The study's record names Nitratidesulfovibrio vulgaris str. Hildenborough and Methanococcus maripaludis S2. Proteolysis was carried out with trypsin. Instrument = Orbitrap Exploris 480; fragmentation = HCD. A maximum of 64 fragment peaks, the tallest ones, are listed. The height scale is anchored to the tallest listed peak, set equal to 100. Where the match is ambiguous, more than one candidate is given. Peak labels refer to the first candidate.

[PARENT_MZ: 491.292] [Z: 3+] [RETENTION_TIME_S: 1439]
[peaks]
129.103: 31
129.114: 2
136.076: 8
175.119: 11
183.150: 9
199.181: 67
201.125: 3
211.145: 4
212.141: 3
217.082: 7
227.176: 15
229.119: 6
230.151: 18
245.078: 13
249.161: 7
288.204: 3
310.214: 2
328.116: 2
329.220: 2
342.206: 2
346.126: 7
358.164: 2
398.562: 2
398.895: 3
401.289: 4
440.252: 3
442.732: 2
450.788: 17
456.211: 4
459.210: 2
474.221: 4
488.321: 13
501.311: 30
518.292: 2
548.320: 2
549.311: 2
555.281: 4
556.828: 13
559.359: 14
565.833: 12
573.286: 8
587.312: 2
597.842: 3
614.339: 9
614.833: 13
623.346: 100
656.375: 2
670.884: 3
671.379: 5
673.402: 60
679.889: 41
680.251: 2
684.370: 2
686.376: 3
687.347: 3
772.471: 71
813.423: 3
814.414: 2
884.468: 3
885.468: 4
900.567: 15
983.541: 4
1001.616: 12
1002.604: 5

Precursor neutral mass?
1470.854 Da, obtained as 3 × (m/z − 1.00728).

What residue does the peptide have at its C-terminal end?
R, that is, arginine.

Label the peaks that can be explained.
imm(R) = 129.114 | y1 = 175.119 | a2 = 199.181 | internal-SL = 201.125 | internal-TK-H2O = 212.141 | internal-DE-CO = 217.082 | b2 = 227.176 | internal-LD = 229.119 | internal-TK = 230.151 | internal-DE = 245.078 | y2 = 288.204 | internal-DET-H2O = 328.116 | internal-TKV = 329.220 | b3 = 342.206 | internal-DET = 346.126 | internal-LDE = 358.164 | y3 = 401.289 | y8^2+ = 450.788 | internal-LDET = 459.210 | internal-DETK = 474.221 | y4 = 488.321 | y9^2+ = 501.311 | y10-H2O^2+ = 556.828 | y5 = 559.359 | y10^2+ = 565.833 | y11-H2O^2+ = 614.339 | y11-NH3^2+ = 614.833 | y11^2+ = 623.346 | y6-NH3 = 656.375 | y12-H2O^2+ = 670.884 | y12-NH3^2+ = 671.379 | y6 = 673.402 | y12^2+ = 679.889 | y7 = 772.471 | y8 = 900.567 | y9 = 1001.616

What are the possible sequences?
LLDETKVNASLIR (0.99)